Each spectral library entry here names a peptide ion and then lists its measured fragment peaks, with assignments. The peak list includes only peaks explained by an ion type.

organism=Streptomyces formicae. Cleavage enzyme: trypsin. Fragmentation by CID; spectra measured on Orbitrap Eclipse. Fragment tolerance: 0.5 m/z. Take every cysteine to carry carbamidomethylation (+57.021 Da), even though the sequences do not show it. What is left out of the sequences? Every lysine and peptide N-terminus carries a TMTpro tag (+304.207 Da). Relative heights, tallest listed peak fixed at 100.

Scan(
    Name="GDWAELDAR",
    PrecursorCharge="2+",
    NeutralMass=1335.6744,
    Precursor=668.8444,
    MZ=[1091.51, 659.92, 246.17, 860.41, 477.30, 863.40, 1092.41, 474.05, 734.48, 1162.52, 861.33, 975.40, 478.17],
    I=[100.0, 73.1, 48.7, 37.5, 35.1, 17.5, 15.6, 8.0, 7.2, 6.5, 3.4, 2.8, 2.1],
    annotation=["b7", "parent-H2O^2+", "y2", "y7", "b2", "b5", "b7 iso1", "y4", "b4", "b8", "y7 iso1", "y8", "b2 iso1"]
)
Estimated probability: 99%

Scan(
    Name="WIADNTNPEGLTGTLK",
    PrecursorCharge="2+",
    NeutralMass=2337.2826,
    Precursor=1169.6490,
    MZ=[1119.55, 1219.71, 790.47, 993.65, 823.55, 791.48, 1548.81, 994.63, 451.29, 1345.69, 722.49, 491.25, 604.33, 824.51, 1515.78, 1005.50, 1870.89, 904.54, 1006.52, 1333.73, 675.47, 1102.56, 1101.65, 723.41, 1531.80, 1734.86, 564.38, 1434.85, 1402.68, 1616.76, 1532.73, 1201.67, 1663.84, 605.34, 1717.85, 1599.74, 492.31, 1847.97, 936.60, 452.30, 665.52, 463.24, 1757.85, 1103.59, 1646.85, 1830.98, 1091.63, 1328.61, 1316.69, 987.49],
    I=[100.0, 99.0, 80.2, 57.8, 49.1, 47.8, 42.8, 36.6, 36.5, 34.6, 33.5, 29.6, 27.4, 26.4, 24.0, 23.9, 20.7, 18.1, 18.0, 17.7, 17.3, 16.8, 15.0, 14.9, 14.4, 13.8, 13.1, 11.9, 11.7, 11.2, 10.8, 10.6, 10.5, 10.4, 10.4, 10.1, 10.0, 9.9, 9.7, 8.9, 8.7, 7.9, 7.7, 7.3, 7.3, 6.6, 6.3, 6.0, 5.6, 5.4],
    annotation=["b7", "y9", "b4", "y7", "y5", "b4 iso1", "y12", "y7 iso1", "y1", "b9", "y4", "b1", "b2", "y5 iso1", "b11", "b6", "b15-NH3", "b5", "b6 iso1", "y10", "b3", "b7-NH3", "b7-H2O", "y4 iso1", "y12-NH3", "y14", "y2", "y11", "b10", "b12", "y12-NH3 iso1", "y9-H2O", "y13", "b2 iso1", "y14-NH3", "b12-NH3", "b1 iso1", "y15", "y6", "y1 iso1", "y3", "a1", "b14-NH3", "b7-NH3 iso1", "y13-NH3", "y15-NH3", "a7", "b9-NH3", "y10-NH3", "b6-H2O"]
)
Estimated probability: 99%

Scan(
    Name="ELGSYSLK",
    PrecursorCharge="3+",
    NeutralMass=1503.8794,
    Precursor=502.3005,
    MZ=[451.31, 518.77, 527.88, 462.17, 471.21, 519.31, 564.36, 496.35, 923.48, 418.69, 651.46, 691.38, 326.21, 854.41, 282.69, 427.73, 407.66, 673.35, 924.37, 565.36, 604.35, 398.74, 652.37, 855.48],
    I=[100.0, 77.2, 36.6, 27.7, 27.5, 26.6, 15.9, 14.9, 12.7, 9.1, 7.3, 6.7, 6.0, 5.4, 5.4, 5.1, 3.6, 3.6, 2.8, 2.7, 2.1, 2.0, 1.8, 1.6],
    annotation=["y1", "b7-H2O^2+", "b7^2+", "b6-H2O^2+", "b6^2+", "a2", "y2", "parent-H2O^3+", "b6-H2O", "b5-H2O^2+", "y3", "b4", "y3^2+", "b5", "y2^2+", "b5^2+", "y4^2+", "b4-H2O", "b6-H2O iso1", "y2 iso1", "b3", "y4-H2O^2+", "y3 iso1", "b5 iso1"]
)
Estimated probability: 99%

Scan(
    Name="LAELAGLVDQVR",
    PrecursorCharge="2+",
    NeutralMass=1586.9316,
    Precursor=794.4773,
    MZ=[1170.65, 1186.69, 402.30, 418.32, 618.40, 731.55, 970.57, 1099.66, 857.52, 972.59, 786.47, 859.56, 785.47, 1071.72, 802.56, 489.34, 1171.68, 1413.79, 390.32, 616.34, 1187.61, 517.33, 499.28, 550.36, 858.57, 971.56, 1314.68, 384.25, 619.39, 1100.61, 403.20],
    I=[100.0, 87.5, 54.5, 47.3, 43.5, 40.3, 38.2, 36.7, 35.2, 33.5, 25.4, 24.9, 23.5, 21.5, 20.0, 19.7, 17.6, 15.7, 15.4, 11.8, 11.0, 9.9, 9.1, 7.3, 7.2, 6.7, 6.5, 6.0, 6.0, 5.4, 4.9],
    annotation=["y11", "b9", "y3", "b1", "b3", "b4", "y9", "y10", "y8", "b7", "y7", "b6", "parent-H2O^2+", "b8", "b5", "b2", "y11 iso1", "b11", "a1", "y5", "b9 iso1", "y4", "y4-H2O", "y10^2+", "y8 iso1", "y9 iso1", "b10", "y3-H2O", "b3 iso1", "y10 iso1", "y3 iso1"]
)
Estimated probability: 90%